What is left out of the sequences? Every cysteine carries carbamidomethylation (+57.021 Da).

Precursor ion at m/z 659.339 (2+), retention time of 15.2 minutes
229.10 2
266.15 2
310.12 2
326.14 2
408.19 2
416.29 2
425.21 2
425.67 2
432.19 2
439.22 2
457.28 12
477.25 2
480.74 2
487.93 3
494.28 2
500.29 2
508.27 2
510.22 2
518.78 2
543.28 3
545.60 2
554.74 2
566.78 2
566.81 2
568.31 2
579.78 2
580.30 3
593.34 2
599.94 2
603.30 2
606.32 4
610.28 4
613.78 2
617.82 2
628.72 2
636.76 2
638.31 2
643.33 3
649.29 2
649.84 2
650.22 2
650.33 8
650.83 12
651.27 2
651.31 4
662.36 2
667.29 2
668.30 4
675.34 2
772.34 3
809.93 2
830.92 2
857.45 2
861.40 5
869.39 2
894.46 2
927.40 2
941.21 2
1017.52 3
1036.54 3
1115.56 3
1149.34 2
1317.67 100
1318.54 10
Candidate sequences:
1. NNPVLIGEPGVGK with an aluminium ion in place of three protons (+23.958 Da); the site is not settled, probability 40%
2. something unlisted, probability 60%
Identified fragments: 326.14 b3; 408.19 b4-17; 425.21 b4; 457.28 y5; 610.28 y6; 649.29 y7-18; 650.33 parent-18^2; 650.83 parent-17^2; 667.29 y7; 861.40 b8; 1317.67 parent

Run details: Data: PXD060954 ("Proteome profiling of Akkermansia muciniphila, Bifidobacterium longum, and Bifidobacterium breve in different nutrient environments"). The sample derives from Akkermansia muciniphila ATCC BAA-835. Sample conditions: strain: ATCC BAA-835; treatment: monoculture; medium: BHI base medium; material: cell pellet; time: 24 h. Peptides were produced with trypsin as the protease. The instrument was timsTOF Pro.